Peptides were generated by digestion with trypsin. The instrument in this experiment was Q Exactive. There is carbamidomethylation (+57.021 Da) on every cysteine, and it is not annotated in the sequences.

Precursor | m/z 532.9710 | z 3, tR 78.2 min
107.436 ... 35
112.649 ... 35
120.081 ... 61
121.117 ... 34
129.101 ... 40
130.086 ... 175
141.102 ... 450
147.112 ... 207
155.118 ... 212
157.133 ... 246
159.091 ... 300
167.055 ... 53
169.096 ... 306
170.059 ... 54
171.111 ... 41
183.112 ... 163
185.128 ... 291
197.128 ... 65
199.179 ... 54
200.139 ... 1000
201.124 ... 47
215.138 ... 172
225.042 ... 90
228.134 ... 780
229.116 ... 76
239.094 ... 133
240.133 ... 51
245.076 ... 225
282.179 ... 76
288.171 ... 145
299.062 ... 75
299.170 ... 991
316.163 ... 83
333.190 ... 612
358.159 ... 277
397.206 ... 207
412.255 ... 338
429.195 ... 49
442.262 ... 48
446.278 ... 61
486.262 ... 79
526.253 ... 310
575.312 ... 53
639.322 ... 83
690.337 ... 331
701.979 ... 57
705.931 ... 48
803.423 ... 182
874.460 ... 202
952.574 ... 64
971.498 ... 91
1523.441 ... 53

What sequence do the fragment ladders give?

A precursor at m/z 532.9710 with charge 3+ means a neutral mass of 1595.891 Da.

From a start of water plus a proton (19.018), the y ions read from the C-terminal end:
y1 147.112: +128.094 = K
y2 333.190: +186.078 = W
y3 446.278: +113.088 = L/I
y4 575.312: +129.034 = E
y5 690.337: +115.025 = D
y6 803.423: +113.086 = L/I
y7 874.460: +71.037 = A
Last y -> MH+ (whole peptide): 722.44 = an unread stretch

b ions: N-terminus first, starting mass one proton (1.007):
b2 228.134: +227.127 = a gap (could be A + R, or L/I + N, or Q + V, in either order)
b3 299.170: +71.036 = A
b4 412.255: +113.085 = L/I

From b 412.255, y 874.460 and the neutral mass: 311.19 = an unread stretch

Result: <227.127>AL<311.19>ALDELWK, incomplete where a mass is shown. L = Leu or Ile.

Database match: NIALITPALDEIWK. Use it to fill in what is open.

NI accounts for the 227.127 gap (calc. 227.127).
ITP accounts for the 311.19 gap (calc. 311.185).
Calculated mass 1595.892 Da; observed 1595.891 Da.

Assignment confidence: high, 99%
Ions assigned: 129.101 is y1-18, 130.086 is y1-17, 141.102 is int(PA-28), 147.112 is y1, 157.133 is int(IA-28), 159.091 is W immonium, 169.096 is int(PA), 185.128 is int(IA), 197.128 is int(IT-18), 200.139 is a2, 201.124 is int(LD-28), 215.138 is int(IT), 228.134 is b2, 229.116 is int(LD), 245.076 is int(DE), 282.179 is int(PAL), 299.170 is b3, 316.163 is y2-17, 333.190 is y2, 358.159 is int(LDE), 397.206 is int(PALD), 412.255 is b4, 429.195 is int(ALDE), 446.278 is y3, 486.262 is y8^2+, 526.253 is int(PALDE), 575.312 is y4, 690.337 is y5, 803.423 is y6, 874.460 is y7